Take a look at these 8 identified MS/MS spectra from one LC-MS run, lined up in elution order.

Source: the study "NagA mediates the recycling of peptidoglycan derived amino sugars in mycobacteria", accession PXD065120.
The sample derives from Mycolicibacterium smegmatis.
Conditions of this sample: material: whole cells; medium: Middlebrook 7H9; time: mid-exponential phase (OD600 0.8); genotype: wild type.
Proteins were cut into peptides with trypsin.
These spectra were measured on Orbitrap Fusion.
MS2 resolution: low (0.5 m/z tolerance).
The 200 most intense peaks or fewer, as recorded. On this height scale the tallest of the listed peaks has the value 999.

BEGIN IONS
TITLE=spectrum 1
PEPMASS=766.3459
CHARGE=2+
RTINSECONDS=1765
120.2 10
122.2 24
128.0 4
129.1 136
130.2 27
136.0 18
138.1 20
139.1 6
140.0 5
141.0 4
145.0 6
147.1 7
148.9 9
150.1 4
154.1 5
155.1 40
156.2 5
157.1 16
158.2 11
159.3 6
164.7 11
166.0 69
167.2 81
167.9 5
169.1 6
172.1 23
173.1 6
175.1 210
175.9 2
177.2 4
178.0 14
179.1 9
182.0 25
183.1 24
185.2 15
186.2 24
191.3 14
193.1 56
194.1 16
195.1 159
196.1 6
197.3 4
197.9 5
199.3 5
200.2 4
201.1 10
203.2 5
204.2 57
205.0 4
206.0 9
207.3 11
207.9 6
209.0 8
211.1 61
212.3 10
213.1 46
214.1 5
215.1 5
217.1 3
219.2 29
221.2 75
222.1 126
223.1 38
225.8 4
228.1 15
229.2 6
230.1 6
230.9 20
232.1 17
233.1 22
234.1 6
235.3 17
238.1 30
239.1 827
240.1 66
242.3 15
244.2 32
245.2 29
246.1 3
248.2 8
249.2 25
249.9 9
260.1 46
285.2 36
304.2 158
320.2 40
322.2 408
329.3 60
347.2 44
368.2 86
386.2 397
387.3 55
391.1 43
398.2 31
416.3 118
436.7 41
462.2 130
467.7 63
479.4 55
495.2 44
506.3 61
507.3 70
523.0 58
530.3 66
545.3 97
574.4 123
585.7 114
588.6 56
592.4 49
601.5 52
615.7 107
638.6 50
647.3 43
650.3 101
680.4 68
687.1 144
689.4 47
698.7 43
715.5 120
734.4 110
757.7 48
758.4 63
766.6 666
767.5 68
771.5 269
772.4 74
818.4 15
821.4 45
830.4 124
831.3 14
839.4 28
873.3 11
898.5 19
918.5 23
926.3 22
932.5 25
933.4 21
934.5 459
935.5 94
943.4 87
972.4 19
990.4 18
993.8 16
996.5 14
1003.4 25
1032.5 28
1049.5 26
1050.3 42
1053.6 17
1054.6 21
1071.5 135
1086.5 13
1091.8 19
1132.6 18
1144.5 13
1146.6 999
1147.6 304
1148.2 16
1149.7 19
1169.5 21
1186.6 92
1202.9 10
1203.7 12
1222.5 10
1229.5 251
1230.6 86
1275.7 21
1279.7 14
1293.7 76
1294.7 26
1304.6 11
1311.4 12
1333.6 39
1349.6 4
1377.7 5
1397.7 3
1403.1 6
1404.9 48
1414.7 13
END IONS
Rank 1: THM(ox)PDYPEEGALR
Confidence in the match: 0.99
Matched intensity: 41%
What each peak is:
y1: 175.1
a2: 211.1
b2-18: 221.2
b2-17: 222.1
b2: 239.1
b3-18: 368.2
b3 or y7^2: 386.2
y4-18: 398.2
y4: 416.3
y5: 545.3
y7: 771.5
y7+i: 772.4
a7: 830.4
y8: 934.5
y8+i: 935.5
y9-17: 1032.5
y9: 1049.5
y10: 1146.6
y10+i: 1147.6
y11: 1293.7
y11+i: 1294.7

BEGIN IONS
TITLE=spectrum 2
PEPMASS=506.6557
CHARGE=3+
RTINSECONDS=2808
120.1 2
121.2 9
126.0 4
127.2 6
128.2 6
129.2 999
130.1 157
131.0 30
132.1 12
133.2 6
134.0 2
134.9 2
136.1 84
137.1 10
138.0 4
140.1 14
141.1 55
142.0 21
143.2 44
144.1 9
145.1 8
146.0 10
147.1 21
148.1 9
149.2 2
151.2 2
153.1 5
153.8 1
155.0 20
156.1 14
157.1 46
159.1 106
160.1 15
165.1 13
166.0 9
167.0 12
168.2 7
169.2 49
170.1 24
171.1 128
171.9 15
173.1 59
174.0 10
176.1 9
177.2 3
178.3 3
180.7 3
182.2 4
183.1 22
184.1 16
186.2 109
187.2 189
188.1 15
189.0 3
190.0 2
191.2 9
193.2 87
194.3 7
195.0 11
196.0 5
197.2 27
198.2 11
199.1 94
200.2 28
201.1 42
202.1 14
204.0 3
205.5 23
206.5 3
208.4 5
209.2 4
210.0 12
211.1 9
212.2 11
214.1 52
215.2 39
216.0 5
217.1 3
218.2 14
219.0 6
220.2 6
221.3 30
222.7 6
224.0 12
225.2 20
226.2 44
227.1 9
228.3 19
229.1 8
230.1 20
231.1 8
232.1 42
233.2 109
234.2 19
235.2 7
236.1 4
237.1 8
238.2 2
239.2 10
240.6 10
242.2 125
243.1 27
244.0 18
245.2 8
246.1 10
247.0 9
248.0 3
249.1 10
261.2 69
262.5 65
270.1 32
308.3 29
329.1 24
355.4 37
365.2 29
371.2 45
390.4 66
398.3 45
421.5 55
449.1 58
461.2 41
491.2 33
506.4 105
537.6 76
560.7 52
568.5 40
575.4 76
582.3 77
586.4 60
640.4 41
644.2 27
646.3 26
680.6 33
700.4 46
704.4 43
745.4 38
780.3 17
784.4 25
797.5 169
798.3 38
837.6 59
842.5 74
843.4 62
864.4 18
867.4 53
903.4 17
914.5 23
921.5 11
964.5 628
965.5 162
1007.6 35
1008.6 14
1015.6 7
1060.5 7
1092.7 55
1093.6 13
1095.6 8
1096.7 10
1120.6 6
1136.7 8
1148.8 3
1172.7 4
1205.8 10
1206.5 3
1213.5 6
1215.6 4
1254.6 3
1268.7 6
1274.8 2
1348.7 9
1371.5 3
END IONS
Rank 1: KVAVIGLGGLGHVAVK
Confidence in the match: 0.85
Matched intensity: 20%
What each peak is:
y1-18: 129.2
y1: 147.1
y3^2: 159.1
b6: 568.5
y9: 837.6
y11: 1007.6
y11+i: 1008.6

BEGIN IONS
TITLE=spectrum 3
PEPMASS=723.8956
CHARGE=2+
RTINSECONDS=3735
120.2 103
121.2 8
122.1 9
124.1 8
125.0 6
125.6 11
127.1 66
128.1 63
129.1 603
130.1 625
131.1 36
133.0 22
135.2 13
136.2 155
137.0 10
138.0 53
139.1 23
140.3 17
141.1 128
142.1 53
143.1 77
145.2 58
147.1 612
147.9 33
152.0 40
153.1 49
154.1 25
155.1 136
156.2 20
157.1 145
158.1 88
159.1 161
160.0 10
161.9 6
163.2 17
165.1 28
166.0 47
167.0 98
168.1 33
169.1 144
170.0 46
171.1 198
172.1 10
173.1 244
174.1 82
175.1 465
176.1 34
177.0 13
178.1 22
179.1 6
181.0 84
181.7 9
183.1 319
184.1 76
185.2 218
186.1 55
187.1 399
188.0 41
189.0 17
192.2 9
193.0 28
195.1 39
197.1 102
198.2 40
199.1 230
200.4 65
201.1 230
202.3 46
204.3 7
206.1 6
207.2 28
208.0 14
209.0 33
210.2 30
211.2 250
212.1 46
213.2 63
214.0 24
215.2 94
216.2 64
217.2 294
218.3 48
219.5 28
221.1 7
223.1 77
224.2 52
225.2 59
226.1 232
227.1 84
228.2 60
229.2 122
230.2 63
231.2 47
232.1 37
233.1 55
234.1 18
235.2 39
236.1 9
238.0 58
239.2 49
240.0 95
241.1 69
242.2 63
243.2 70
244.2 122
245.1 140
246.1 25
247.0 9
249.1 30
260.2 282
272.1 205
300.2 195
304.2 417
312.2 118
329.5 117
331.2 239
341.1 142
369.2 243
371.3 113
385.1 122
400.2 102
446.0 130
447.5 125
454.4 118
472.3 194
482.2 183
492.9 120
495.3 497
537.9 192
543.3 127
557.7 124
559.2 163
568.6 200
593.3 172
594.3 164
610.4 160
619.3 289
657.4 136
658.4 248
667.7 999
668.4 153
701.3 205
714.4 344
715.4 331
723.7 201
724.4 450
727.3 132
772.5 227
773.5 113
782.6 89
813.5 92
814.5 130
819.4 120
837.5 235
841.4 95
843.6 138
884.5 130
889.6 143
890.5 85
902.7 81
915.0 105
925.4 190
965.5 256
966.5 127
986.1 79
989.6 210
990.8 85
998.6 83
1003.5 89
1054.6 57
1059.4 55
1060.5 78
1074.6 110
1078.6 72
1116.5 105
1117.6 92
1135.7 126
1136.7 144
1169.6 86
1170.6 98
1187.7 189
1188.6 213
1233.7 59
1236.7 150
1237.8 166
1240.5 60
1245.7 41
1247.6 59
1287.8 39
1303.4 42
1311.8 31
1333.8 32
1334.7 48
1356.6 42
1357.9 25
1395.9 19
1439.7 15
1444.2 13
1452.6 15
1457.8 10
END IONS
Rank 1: LPTGLKDEFDALK
Confidence in the match: 0.99
Matched intensity: 31%
What each peak is:
immonium F: 120.2
y1-18: 129.1
y1-17: 130.1
y1: 147.1
a2: 183.1
b2-18: 193.0
b2: 211.2
y2-17: 243.2
y2: 260.2
b3: 312.2
y3: 331.2
a4: 341.1
b4: 369.2
a5: 454.4
b5: 482.2
y5: 593.3
b6: 610.4
y12^2: 667.7
precursor-18^2: 714.4
y7-18: 819.4
y7 or b8-17: 837.5
y8: 965.5
y8+i: 966.5
y9-18: 1060.5
y9: 1078.6
b10: 1116.5
y10: 1135.7
b11-18: 1169.6
b11-17: 1170.6
b11: 1187.7
y11: 1236.7
y12: 1333.8

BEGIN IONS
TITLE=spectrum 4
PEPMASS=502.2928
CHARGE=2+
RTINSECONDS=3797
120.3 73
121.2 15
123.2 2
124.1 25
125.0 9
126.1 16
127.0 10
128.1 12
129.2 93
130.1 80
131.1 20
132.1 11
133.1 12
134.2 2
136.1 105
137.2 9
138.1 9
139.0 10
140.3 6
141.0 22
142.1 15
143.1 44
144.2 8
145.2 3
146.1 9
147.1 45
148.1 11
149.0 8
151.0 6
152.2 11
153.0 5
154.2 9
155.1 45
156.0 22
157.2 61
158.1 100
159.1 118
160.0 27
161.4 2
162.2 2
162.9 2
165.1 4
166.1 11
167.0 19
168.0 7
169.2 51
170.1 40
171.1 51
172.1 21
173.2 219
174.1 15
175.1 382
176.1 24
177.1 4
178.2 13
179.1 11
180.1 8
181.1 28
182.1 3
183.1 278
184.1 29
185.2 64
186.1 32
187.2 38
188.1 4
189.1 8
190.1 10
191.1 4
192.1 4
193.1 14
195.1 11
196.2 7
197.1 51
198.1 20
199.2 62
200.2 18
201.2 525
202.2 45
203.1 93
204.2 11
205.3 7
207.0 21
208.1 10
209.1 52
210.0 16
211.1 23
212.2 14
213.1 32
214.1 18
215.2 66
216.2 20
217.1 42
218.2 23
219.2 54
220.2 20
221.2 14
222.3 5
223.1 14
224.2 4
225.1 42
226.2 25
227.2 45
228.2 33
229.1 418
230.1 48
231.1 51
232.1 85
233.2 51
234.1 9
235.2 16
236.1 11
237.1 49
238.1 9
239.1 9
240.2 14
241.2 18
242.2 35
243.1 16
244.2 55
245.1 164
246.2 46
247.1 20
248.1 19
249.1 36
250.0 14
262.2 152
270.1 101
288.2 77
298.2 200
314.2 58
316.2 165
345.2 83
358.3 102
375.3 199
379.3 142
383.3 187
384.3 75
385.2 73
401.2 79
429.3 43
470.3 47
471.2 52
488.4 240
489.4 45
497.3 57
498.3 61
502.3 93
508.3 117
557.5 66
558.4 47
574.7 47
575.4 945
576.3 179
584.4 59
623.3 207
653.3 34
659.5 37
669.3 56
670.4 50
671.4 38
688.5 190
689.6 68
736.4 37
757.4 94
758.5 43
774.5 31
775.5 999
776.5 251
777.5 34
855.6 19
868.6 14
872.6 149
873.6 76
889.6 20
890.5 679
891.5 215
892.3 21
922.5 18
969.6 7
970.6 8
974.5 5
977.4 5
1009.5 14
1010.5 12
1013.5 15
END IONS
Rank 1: IDSLSLLSR
Confidence in the match: 0.99
Matched intensity: 57%
What each peak is:
y1-18: 157.2
y1-17: 158.1
y1: 175.1
a2: 201.2
b2-18: 211.1
b2: 229.1
y2-18: 244.2
y2-17: 245.1
y2: 262.2
b3-18: 298.2
b3: 316.2
y6^2: 345.2
y3-17: 358.3
y3: 375.3
y7-18^2: 379.3
b4: 429.3
y4-18: 470.3
y4: 488.4
y4+i: 489.4
b5-18: 498.3
y5-18: 557.5
y5: 575.4
y5+i: 576.3
y6: 688.5
y6+i: 689.6
y7-18: 757.4
y7: 775.5
y7+i: 776.5
y8-18: 872.6
y8: 890.5
y8+i: 891.5

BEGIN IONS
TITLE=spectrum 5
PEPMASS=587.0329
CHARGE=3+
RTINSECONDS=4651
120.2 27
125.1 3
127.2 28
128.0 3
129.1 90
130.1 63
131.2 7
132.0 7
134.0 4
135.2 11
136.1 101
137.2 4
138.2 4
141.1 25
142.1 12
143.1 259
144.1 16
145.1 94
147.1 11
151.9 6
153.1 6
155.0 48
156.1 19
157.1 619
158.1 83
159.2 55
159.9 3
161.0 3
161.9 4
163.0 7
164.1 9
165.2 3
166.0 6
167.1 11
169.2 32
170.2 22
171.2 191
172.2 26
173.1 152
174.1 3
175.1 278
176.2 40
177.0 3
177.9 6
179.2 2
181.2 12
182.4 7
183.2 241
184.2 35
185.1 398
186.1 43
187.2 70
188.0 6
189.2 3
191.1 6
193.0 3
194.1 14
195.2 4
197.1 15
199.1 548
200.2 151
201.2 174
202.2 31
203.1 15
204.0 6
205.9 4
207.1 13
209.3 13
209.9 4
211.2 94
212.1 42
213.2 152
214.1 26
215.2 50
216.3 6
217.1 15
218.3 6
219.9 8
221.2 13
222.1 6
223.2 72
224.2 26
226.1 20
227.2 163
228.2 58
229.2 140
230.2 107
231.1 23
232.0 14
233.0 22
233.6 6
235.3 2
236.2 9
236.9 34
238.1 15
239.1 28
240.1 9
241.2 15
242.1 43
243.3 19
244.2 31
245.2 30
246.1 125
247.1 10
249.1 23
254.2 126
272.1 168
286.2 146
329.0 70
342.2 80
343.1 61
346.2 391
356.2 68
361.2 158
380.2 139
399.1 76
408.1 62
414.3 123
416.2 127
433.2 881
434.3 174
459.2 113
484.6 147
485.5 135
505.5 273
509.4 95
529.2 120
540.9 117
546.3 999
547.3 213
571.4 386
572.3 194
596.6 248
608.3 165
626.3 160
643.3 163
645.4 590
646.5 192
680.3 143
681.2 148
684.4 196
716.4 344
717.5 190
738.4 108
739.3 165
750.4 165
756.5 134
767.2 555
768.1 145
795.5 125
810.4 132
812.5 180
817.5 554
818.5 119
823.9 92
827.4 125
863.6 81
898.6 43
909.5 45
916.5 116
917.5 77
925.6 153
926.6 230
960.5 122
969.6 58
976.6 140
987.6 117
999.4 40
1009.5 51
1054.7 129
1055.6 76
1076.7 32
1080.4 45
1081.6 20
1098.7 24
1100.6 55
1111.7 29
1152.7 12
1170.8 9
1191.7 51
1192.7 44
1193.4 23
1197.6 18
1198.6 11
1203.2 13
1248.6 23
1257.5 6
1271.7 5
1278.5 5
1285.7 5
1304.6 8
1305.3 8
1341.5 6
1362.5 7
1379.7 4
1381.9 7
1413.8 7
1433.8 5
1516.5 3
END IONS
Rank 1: LIVELHELKLPIVSR
Confidence in the match: 0.99
Matched intensity: 25%
What each peak is:
y1-18: 157.1
y1: 175.1
a2: 199.1
b2: 227.2
y2-18: 244.2
y5^2: 286.2
y3: 361.2
b14^3 or b9-18^2: 529.2
y5: 571.4
y5+i: 572.3
y10^2: 596.6
b11^2: 643.3
y6: 684.4
y13^2: 767.2
y7: 812.5
y14^2: 823.9
y8: 925.6
y9: 1054.7
y9+i: 1055.6
y10: 1191.7
y10+i: 1192.7

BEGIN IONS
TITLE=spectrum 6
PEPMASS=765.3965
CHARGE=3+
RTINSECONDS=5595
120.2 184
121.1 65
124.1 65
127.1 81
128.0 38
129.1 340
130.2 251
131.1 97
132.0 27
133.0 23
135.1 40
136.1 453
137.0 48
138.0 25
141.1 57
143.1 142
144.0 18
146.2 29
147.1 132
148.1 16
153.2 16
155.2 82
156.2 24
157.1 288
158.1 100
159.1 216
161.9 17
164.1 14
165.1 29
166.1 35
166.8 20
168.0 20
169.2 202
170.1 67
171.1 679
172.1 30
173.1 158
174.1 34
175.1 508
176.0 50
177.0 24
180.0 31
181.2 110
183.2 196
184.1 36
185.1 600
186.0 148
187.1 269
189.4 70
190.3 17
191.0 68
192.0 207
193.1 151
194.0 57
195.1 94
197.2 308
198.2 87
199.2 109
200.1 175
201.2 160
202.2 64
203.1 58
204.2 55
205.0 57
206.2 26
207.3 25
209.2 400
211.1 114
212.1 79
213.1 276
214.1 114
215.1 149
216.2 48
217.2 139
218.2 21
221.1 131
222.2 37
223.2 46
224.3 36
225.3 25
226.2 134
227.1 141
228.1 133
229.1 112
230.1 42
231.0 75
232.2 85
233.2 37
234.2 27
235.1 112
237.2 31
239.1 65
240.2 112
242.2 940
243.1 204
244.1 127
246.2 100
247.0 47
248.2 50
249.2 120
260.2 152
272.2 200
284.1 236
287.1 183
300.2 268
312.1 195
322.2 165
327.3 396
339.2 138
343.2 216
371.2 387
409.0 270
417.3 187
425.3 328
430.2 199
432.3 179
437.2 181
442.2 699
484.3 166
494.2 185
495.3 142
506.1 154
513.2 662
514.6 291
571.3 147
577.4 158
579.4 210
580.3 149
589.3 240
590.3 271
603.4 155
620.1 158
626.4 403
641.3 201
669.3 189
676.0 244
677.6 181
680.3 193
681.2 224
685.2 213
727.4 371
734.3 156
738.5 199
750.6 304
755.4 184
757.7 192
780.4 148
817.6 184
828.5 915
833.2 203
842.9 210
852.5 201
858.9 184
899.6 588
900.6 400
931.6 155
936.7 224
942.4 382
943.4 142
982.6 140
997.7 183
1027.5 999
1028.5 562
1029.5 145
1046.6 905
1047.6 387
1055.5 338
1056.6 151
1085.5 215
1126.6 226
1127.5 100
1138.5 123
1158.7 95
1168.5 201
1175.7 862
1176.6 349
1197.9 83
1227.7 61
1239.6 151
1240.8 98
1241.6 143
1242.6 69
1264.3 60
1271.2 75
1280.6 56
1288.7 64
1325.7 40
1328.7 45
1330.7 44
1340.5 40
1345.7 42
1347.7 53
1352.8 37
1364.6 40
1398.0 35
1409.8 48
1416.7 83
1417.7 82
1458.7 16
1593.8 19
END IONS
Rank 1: AHLDMTESGLLVPIHWATFR
Confidence in the match: 0.99
Matched intensity: 19%
What each peak is:
immonium F: 120.2
y1-18: 157.1
immonium W: 159.1
y1: 175.1
b2: 209.2
y2 or b3: 322.2
b4: 437.2
y4: 494.2
a6: 641.3
b6: 669.3
y5: 680.3
b7-18: 780.4
y6: 817.6
b17^2: 936.7
b9: 942.4
b9+i: 943.4
y8: 1027.5
y8+i: 1028.5
b10: 1055.5
b10+i: 1056.6
y9: 1126.6
y9+i: 1127.5
b11: 1168.5
y11: 1352.8
b13: 1364.6
y12: 1409.8

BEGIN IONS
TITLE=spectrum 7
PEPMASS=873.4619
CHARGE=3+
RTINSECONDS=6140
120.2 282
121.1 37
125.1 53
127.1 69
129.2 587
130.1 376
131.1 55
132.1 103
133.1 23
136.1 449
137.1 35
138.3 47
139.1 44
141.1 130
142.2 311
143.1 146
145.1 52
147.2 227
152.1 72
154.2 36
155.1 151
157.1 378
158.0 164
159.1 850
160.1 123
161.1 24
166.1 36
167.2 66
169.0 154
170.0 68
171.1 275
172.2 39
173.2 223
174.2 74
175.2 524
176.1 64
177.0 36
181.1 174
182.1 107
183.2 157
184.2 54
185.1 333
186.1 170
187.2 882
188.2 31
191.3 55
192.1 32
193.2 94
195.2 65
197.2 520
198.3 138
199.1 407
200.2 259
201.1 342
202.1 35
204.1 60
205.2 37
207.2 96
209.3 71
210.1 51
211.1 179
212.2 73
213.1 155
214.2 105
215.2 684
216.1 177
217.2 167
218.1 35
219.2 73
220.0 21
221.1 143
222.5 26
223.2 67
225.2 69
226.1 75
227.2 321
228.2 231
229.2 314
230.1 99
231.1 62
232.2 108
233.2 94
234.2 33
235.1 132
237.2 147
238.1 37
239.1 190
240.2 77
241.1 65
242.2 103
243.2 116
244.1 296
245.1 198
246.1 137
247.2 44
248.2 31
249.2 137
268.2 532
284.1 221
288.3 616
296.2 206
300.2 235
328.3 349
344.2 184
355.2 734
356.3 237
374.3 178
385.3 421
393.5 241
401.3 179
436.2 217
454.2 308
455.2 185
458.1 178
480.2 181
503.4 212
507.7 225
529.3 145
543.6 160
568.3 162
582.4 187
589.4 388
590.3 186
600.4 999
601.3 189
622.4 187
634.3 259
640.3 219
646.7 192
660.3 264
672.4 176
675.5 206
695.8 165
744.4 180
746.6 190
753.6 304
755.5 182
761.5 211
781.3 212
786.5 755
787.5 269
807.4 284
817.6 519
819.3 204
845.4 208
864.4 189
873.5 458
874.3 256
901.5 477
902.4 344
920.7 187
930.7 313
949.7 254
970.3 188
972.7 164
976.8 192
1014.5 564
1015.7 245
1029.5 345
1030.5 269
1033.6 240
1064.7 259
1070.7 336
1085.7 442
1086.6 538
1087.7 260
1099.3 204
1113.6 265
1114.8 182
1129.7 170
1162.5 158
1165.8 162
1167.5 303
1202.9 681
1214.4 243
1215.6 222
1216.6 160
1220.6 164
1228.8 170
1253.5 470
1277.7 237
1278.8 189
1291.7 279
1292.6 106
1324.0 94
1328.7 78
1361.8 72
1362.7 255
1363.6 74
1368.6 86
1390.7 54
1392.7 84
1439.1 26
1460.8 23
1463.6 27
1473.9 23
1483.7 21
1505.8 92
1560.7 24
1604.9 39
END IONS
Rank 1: ITAYSDRLLEDLDVLDWPEKVK
Confidence in the match: 0.99
Matched intensity: 31%
What each peak is:
y1-18: 129.2
immonium Y: 136.1
y1: 147.2
immonium W: 159.1
a2: 187.2
b2-18: 197.2
b2: 215.2
b3-18: 268.2
y3: 374.3
y4: 503.4
y5: 600.4
y5+i: 601.3
b13^2: 753.6
y6: 786.5
y6+i: 787.5
b7: 807.4
y7: 901.5
y7+i: 902.4
y8: 1014.5
y8+i: 1015.7
y18^2: 1085.7
y9: 1113.6
y9+i: 1114.8
b10: 1162.5
y19^2: 1167.5
y20^2: 1202.9
y10: 1228.8
y21^2: 1253.5
b11: 1277.7
b11+i: 1278.8
b12: 1390.7
b13: 1505.8
b14: 1604.9

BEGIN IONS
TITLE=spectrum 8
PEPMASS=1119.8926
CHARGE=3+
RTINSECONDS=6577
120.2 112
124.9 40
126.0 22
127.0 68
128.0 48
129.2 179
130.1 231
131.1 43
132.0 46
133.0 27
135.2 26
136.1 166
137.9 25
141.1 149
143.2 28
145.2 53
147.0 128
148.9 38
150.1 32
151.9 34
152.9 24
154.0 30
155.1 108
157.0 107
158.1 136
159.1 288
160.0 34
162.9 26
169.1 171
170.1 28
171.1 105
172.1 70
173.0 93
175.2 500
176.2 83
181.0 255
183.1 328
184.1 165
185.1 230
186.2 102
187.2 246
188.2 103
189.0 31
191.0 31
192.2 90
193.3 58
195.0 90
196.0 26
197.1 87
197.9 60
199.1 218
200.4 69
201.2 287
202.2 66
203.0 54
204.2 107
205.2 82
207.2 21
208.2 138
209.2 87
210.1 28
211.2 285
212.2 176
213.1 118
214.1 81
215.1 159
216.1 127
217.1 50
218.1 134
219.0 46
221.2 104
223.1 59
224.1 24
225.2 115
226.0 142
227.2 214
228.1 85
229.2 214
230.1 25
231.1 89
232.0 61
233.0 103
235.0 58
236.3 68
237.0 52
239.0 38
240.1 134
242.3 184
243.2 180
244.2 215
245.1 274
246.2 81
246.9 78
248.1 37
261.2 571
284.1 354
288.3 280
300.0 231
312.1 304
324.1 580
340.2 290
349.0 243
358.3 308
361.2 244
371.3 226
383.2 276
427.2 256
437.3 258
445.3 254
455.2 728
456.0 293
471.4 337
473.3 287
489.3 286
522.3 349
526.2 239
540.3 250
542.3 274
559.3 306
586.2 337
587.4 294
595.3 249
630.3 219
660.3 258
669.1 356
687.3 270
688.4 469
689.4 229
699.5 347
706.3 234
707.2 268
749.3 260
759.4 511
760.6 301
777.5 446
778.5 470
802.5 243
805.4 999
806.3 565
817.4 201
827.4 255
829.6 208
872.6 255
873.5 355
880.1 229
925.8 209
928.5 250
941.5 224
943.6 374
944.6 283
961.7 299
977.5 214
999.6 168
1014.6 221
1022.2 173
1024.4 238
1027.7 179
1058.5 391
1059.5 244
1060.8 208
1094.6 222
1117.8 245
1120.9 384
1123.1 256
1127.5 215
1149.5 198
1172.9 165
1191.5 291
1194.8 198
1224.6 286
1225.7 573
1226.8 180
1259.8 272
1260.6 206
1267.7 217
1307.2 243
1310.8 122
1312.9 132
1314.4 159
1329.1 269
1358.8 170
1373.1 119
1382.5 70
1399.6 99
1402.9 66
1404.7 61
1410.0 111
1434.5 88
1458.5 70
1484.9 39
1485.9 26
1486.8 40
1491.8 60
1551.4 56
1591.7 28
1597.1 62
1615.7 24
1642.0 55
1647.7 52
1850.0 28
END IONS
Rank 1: RASEDFVPLEDLLQPTMDEIDAIASQGGIAR
Confidence in the match: 0.90
Matched intensity: 19%
What each peak is:
immonium F: 120.2
a1: 129.2
y1-17 or b3^2: 158.1
y1: 175.2
y2-17: 229.2
y2: 246.2
y5: 473.3
b5-17: 542.3
b5: 559.3
b11^2: 630.3
y7: 688.4
b6: 706.3
y8: 759.4
y8+i: 760.6
b7: 805.4
b7+i: 806.3
y9: 872.6
y10: 943.6
y10+i: 944.6
y11: 1058.5
y11+i: 1059.5
y16: 1647.7